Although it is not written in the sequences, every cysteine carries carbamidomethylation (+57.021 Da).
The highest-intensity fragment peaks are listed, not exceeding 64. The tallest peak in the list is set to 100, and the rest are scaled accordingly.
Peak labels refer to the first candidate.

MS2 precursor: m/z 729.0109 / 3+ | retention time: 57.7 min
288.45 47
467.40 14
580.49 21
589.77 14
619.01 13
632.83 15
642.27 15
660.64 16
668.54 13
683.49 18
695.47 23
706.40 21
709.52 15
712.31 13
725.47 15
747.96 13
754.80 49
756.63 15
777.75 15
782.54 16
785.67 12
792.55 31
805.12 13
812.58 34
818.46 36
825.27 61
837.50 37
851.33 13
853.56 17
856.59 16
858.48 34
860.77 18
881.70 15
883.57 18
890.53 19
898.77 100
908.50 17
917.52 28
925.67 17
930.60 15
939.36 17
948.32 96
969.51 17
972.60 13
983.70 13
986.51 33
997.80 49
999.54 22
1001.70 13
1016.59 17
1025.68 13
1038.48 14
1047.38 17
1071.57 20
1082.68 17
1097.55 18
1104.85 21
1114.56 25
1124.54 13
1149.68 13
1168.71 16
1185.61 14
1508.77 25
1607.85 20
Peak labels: 695.47: y5, 858.48: y6 +Y, 986.51: y7 +Q, 1114.56: y8 +Q, 1185.61: y9 +A, 917.52: y14^2+, 709.52: b6, 837.50: b7 +Q, 1071.57: b9 +YA, 969.51: y7-17, 1097.55: y8-17, 908.50: y14-18^2+, 467.40: y3 or b4, 580.49: y4 or b5
Assignment: TLHDIEQYAQQYDIYER
Confidence: 0.99
Modified residues: none | Formula: C97H141N25O33 | Calculated monoisotopic mass: 2184.0124 Da | Precursor error: -0.7 ppm | Backbone bonds with an ion: 8 of 16 | Taxon: Pogona vitticeps | Neutral mass: 2184.011 Da

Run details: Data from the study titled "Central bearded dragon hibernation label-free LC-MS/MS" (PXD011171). Source species: Pogona vitticeps. Tissue homogenized in RIPA buffer with protease inhibitors, trypsin digestion, nanoLC C18 60 min gradient, Orbitrap Fusion Lumos positive DDA, HCD with ion-trap MS2, label-free quantification, Mascot search. The peptides come from proteins digested with trypsin. Measurements were performed with Orbitrap Fusion Lumos as the instrument. Fragment tolerance: 0.5 m/z.